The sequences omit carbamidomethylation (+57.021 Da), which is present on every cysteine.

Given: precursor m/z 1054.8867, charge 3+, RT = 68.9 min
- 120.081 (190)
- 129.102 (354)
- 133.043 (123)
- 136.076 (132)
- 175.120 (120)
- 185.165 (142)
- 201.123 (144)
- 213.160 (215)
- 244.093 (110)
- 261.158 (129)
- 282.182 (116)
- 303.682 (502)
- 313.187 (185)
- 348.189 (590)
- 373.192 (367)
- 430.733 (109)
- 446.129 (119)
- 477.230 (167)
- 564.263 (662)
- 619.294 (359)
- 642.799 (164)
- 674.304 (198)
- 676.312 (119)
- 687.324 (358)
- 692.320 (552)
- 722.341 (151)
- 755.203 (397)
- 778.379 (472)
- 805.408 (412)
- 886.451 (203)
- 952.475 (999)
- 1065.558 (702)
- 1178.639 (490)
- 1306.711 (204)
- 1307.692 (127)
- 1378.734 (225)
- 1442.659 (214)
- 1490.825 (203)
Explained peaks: y2+ (261.158); y3+ (348.189); y4+ (477.230); y5+ (564.263); y6+ (692.320); y7+ (805.408); y8+ (952.475); y9+ (1065.558); y10+ (1178.639); y11+ (1306.711); y13+ (1490.825); b2+ (213.160); b3+ (373.192); b5+ (619.294); b6+ (676.312); b8+ (886.451); y1-H2O+ (129.102); y6-H2O+ (674.304); b14-H2O+ (1442.659); a2+ (185.165); int SL (201.123); int IAQ (313.187); Imm-F (120.081); Imm-C(cam) (133.043)
Putative IDs:
#1 IVCVM[Oxidation]GPIDDSVASLVIAQLLFLQSESNK (confidence 0.99)
Mods: oxidation on M5
Molecular formula: C139H232N34O45S2
Theoretical neutral mass: 3161.6352 Da
Precursor mass error: +1.0 ppm
Share of listed intensity explained: 72%
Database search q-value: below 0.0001
Protein: ATP-dependent Clp protease proteolytic subunit, mitochondrial (CLPP, Q16740)
Protein positions: 84-112
Protein's organism: Homo sapiens
Measured neutral mass: 3161.638 Da
Stretches of unproven order: I1-V2, V4-M5, P7-I8, D9-V16, I17-A18, N28-K29

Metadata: Sample conditions: material: SDS-PAGE gel band of immunoprecipitate; treatment: immunoprecipitation with monoclonal antibody; extract: antibody pull-down, in-gel digest. Proteolysis was carried out with trypsin. Fragmented by HCD.